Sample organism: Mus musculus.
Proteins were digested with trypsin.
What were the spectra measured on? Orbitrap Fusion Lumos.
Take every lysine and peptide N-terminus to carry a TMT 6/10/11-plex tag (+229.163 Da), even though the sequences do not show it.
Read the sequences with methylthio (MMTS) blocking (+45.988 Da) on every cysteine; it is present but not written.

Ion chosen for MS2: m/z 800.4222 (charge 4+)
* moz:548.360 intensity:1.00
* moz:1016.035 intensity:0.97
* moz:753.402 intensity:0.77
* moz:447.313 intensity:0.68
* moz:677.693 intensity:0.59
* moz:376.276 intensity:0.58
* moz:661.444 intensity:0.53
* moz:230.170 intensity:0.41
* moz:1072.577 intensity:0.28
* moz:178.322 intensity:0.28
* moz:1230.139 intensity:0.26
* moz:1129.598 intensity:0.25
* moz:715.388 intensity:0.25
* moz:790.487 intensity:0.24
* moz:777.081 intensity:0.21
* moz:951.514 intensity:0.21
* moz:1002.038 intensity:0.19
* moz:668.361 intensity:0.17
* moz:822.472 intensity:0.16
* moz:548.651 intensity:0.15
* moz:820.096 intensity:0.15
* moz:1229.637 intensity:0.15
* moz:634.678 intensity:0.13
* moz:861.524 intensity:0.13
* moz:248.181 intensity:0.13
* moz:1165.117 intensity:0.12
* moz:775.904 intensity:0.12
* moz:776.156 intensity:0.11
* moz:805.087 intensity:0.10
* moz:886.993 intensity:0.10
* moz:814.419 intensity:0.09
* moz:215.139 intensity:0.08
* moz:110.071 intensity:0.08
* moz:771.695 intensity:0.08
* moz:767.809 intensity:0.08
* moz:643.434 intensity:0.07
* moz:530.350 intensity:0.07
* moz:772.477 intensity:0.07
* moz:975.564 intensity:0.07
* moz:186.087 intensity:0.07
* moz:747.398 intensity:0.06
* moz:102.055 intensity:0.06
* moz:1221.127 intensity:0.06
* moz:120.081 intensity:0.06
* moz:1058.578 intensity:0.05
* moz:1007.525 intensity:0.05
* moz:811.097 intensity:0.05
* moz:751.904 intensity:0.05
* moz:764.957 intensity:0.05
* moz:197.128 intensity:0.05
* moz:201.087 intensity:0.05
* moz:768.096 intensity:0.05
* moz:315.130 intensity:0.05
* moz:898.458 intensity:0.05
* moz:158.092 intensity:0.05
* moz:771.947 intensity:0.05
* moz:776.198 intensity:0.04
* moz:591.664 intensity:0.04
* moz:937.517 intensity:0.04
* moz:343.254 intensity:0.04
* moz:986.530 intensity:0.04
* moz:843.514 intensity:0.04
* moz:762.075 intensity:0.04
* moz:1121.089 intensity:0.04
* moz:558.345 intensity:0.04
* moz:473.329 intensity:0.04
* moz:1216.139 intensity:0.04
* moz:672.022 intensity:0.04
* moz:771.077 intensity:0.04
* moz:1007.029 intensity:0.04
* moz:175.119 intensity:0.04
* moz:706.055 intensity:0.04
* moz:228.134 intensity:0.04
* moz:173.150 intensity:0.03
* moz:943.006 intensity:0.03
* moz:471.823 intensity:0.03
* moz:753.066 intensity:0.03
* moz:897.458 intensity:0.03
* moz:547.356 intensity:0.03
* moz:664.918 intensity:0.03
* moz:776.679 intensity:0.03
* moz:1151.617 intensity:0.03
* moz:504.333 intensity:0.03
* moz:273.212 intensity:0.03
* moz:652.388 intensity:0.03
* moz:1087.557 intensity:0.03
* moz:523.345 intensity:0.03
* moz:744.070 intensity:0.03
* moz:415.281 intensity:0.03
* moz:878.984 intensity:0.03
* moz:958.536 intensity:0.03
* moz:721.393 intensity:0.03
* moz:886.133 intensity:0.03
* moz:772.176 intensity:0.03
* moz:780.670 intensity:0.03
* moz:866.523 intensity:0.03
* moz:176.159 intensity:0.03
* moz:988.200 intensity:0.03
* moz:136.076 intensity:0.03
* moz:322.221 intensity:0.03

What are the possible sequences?
1. IKELTERAEDEEEINAELT[Phospho]AK 0.99

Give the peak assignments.
102.055: E immonium | 158.092: int. NA-CO | 186.087: int. NA | 197.128: int. LT-H2O | 201.087: int. AE | 215.139: int. LT | 228.134: int. IN | 230.170: intact tag | 315.130: int. NAE | 322.221: y4-H3PO4^2+ | 343.254: b1 | 376.276: y1 | 415.281: b3^2+ | 447.313: y2 | 471.823: b4^2+ | 530.350: y3-H3PO4 | 548.651: b10^3+ | 591.664: b11^3+ | 634.678: b12^3+ | 643.434: y4-H3PO4 | 664.918: b7^2+ | 677.693: b13^3+ | 715.388: b14^3+ | 753.402: b15^3+ | 764.957: b9^2+ | 772.477: y5-H3PO4 | 777.081: b16^3+ | 820.096: b17^3+ | 822.472: b10^2+ | 843.514: y6-H3PO4 | 886.993: b11^2+ | 943.006: b12-NH3^2+ | 951.514: b12^2+ | 1007.029: b13-H2O^2+ | 1007.525: b13-NH3^2+ | 1016.035: b13^2+ | 1072.577: b14^2+ | 1121.089: b15-NH3^2+ | 1129.598: b15^2+ | 1165.117: b16^2+ | 1221.127: b17-NH3^2+ | 1229.637: b17^2+ | 1230.139: b17^2+ M+1

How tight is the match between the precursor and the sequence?
Against the calculated m/z of 800.4242, the error is -2.5 ppm.